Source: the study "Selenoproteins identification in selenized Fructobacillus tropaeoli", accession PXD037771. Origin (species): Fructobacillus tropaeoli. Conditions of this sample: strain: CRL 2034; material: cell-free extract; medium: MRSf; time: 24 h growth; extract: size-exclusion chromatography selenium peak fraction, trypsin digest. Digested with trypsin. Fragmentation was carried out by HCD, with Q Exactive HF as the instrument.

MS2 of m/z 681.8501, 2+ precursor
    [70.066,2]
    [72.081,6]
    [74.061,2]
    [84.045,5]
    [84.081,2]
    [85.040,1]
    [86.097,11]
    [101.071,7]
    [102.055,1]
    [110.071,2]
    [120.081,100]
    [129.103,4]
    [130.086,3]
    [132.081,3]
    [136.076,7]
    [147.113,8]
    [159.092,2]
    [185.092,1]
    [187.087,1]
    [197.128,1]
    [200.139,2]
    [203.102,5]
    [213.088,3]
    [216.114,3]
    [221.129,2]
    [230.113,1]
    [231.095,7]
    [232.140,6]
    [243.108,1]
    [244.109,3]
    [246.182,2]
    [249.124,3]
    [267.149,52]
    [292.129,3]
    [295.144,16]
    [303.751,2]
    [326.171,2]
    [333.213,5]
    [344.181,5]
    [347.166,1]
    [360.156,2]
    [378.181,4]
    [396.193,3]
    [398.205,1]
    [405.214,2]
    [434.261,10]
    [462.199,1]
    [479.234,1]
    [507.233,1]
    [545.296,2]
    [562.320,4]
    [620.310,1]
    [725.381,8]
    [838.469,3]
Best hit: FFTELYQTSVK 99%
Elemental formula: C65H95N13O19
Calculated monoisotopic mass: 1361.6867 Da
Bond coverage: 9 of 10
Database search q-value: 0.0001
Precursor neutral mass: 1361.686 Da
Order taken from the database: none
Explained peaks:
    [70.066,2] none
    [72.081,6] imm. V
    [74.061,2] imm. T
    [84.045,5] imm. E-H2O
    [84.081,2] imm. K-NH3
    [85.040,1] none
    [86.097,11] imm. L/I
    [101.071,7] imm. Q
    [102.055,1] imm. E
    [110.071,2] none
    [120.081,100] imm. F
    [129.103,4] y1-H2O
    [130.086,3] y1-NH3
    [132.081,3] none
    [136.076,7] imm. Y
    [147.113,8] y1
    [159.092,2] none
    [185.092,1] none
    [187.087,1] none
    [197.128,1] none
    [200.139,2] none
    [203.102,5] none
    [213.088,3] none
    [216.114,3] none
    [221.129,2] internal FT-CO
    [230.113,1] internal QT
    [231.095,7] none
    [232.140,6] none
    [243.108,1] none
    [244.109,3] none
    [246.182,2] y2
    [249.124,3] internal FT
    [267.149,52] a2
    [292.129,3] internal YQ
    [295.144,16] b2
    [303.751,2] none
    [326.171,2] internal TEL-H2O
    [333.213,5] y3
    [344.181,5] internal TEL
    [347.166,1] none
    [360.156,2] none
    [378.181,4] b3-H2O
    [396.193,3] b3
    [398.205,1] none
    [405.214,2] internal LYQ
    [434.261,10] y4
    [462.199,1] none
    [479.234,1] none
    [507.233,1] none
    [545.296,2] y5-NH3
    [562.320,4] y5
    [620.310,1] b5-H2O
    [725.381,8] y6
    [838.469,3] y7